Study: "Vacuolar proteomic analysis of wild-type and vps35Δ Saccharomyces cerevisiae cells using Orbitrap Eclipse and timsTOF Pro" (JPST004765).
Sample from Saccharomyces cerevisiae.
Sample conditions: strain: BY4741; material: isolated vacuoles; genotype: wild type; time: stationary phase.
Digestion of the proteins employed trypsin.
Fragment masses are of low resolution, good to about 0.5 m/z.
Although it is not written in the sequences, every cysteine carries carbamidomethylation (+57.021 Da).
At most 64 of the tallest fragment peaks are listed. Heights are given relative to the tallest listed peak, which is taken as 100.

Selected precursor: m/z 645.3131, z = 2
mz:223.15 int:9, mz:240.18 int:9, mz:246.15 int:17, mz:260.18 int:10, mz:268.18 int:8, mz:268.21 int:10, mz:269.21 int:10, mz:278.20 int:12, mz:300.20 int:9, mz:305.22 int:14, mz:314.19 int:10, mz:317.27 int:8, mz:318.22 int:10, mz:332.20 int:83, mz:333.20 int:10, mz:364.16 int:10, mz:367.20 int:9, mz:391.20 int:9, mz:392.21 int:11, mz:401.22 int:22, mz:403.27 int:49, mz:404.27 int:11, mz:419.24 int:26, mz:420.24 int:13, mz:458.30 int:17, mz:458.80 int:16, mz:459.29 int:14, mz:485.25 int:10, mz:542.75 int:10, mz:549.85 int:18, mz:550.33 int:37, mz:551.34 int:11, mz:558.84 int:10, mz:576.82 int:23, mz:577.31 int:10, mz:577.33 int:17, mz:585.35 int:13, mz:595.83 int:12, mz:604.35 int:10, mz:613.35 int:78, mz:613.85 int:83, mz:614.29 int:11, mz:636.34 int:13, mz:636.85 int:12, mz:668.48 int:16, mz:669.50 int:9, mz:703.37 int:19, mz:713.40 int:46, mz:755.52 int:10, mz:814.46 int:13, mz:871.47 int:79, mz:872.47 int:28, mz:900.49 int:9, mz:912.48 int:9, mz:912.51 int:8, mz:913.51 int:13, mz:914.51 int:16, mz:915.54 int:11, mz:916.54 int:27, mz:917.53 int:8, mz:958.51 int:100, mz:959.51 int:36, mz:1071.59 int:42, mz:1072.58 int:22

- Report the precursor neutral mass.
  Mass (neutral) 1288.612 Da, computed as (m/z − 1.00728) × 2.

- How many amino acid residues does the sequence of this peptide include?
  It contains 11 residues.

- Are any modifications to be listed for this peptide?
  Yes, it has oxidation on M1.

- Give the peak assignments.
  958.51 y8, 332.20 b3, 871.47 y7, 403.27 y3, 713.40 y5, 1071.59 y9, 550.33 y4, 959.51 y8 isotope, 872.47 y7 isotope, 419.24 b4, 1072.58 y9 isotope, 401.22 b4-H2O, 458.30 b5-H2O, 577.33 b6, 814.46 y6, 636.34 parent-H2O++, 551.34 y4 isotope, 404.27 y3 isotope, 314.19 b3-H2O, 391.20 a4

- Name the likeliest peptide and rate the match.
  M(ox)ALSGTYFLDR
P(correct): 0.99